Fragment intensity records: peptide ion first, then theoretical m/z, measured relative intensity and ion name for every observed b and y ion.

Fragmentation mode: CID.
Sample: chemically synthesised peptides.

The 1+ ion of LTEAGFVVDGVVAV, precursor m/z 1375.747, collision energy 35
[658.377, 8.0] = y(7); [718.377, 6.0] = b(7); [757.445, 9.0] = y(8); [817.445, 12.0] = b(8); [904.514, 2.0] = y(9); [932.472, 23.0] = b(9); [961.535, 2.0] = y(10); [989.494, 19.0] = b(10);
[1032.572, 6.0] = y(11); [1088.562, 93.0] = b(11); [1161.615, 4.0] = y(12); [1187.631, 75.0] = b(12); [1258.668, 100.0] = b(13)

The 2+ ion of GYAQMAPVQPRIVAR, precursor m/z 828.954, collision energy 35
[292.129, 19.2] = b(3); [345.224, 11.5] = y(3); [420.188, 11.5] = b(4); [458.309, 34.6] = y(4); [469.798, 3.8] = y(8)^2; [518.325, 65.4] = y(9)^2; [551.228, 19.2] = b(5); [553.843, 46.1] = y(10)^2;
[614.410, 7.7] = y(5); [619.364, 30.8] = y(11)^2; [622.265, 26.9] = b(6); [656.845, 3.8] = b(12)^2; [683.393, 46.1] = y(12)^2; [706.379, 3.8] = b(13)^2; [711.462, 42.3] = y(6); [719.318, 65.4] = b(7);
[800.443, 15.4] = y(14)^2; [818.387, 7.7] = b(8); [839.521, 7.7] = y(7); [938.589, 11.5] = y(8); [946.445, 15.4] = b(9); [1035.642, 84.6] = y(9); [1106.679, 30.8] = y(10); [1199.599, 19.2] = b(11);
[1237.720, 11.5] = y(11); [1312.683, 11.5] = b(12); [1365.778, 3.8] = y(12); [1411.751, 19.2] = b(13); [1482.789, 100.0] = b(14)

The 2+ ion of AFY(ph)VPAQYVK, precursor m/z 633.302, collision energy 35
[219.113, 6.0] = b(2); [246.181, 1.0] = y(2); [409.245, 4.0] = y(3); [462.142, 49.0] = b(3); [537.303, 3.0] = y(4); [561.211, 55.0] = b(4); [597.783, 12.0] = y(9)^2; [608.340, 3.0] = y(5);
[658.264, 1.0] = b(5); [705.393, 100.0] = y(6); [729.301, 2.0] = b(6); [804.461, 37.0] = y(7); [857.359, 4.0] = b(7); [1020.423, 4.0] = b(8); [1047.491, 57.0] = y(8); [1119.491, 5.0] = b(9)

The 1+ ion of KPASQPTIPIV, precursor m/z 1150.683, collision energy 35
[384.224, 2.0] = b(4); [512.283, 8.0] = b(5); [639.408, 3.0] = y(6); [710.383, 3.0] = b(7); [823.467, 100.0] = b(8); [1022.588, 2.0] = y(10); [1033.604, 17.0] = b(10)